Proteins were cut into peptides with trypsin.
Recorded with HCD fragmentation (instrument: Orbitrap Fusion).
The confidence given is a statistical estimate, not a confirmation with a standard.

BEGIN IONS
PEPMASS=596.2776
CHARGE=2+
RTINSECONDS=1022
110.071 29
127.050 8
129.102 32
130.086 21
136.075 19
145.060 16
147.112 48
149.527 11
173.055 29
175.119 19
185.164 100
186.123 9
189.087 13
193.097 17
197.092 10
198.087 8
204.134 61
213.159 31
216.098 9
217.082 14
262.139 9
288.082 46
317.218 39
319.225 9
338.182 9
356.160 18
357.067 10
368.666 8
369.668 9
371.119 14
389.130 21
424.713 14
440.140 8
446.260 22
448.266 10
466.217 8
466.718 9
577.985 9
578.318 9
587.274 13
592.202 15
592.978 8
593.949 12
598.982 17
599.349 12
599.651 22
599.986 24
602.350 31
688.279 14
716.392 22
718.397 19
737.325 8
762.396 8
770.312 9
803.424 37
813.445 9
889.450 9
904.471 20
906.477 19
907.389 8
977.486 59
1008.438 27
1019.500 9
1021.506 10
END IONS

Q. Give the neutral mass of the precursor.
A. Result 1190.541 Da; calc: (m/z − 1.00728) × 2.

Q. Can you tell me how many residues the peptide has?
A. The peptide is 12 residues long.

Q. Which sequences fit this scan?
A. N(+0.98)GDTSNGVELGK, probability 0.98

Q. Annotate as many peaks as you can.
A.
204.134 y_2
147.112 y_1
288.082 b_3
317.218 y_3
803.424 y_8
129.102 y_1-18
602.350 y_6
173.055 b_2
446.260 y_4
716.392 y_7
389.130 b_4
130.086 y_1-17
904.471 y_9
145.060 a_2
371.119 b_4-18
587.274 precursor-18^2
186.123 y_2-18
1019.500 y_10